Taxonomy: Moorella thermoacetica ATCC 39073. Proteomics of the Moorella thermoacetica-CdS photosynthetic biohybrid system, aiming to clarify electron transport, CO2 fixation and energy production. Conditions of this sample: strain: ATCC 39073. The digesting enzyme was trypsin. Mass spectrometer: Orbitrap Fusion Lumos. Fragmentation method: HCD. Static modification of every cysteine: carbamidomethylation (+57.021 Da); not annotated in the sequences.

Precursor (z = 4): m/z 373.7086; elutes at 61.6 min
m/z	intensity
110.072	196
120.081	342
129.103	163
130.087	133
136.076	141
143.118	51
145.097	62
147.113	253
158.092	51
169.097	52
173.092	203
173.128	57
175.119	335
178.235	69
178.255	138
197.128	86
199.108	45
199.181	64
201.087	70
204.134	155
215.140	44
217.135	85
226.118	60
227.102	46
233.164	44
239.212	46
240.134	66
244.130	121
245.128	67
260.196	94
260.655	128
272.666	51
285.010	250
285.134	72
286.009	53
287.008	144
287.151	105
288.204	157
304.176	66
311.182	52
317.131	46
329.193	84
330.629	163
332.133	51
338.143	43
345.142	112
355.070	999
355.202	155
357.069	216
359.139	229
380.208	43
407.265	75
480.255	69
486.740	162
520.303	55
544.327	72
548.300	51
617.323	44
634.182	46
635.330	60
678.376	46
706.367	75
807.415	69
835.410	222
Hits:
- LFRPFSAEHFLK, 90%
PTMs: none
Elemental formula: C73H106N18O16
Calculated mass: 1490.8034 Da
Mass error: +1.3 ppm
Bonds covered: 4 of 11
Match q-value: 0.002
Protein's organism: Moorella thermoacetica
Neutral mass: 1490.805 Da
Ions assigned: 147.113 is y1, 260.196 is y2, 407.265 is y3, 204.134 is y3 2+, 544.327 is y4, 272.666 is y4 2+, 129.103 is y1-H2O, 130.087 is y1-NH3, 233.164 is a2, 110.072 is imm(H), 120.081 is imm(F)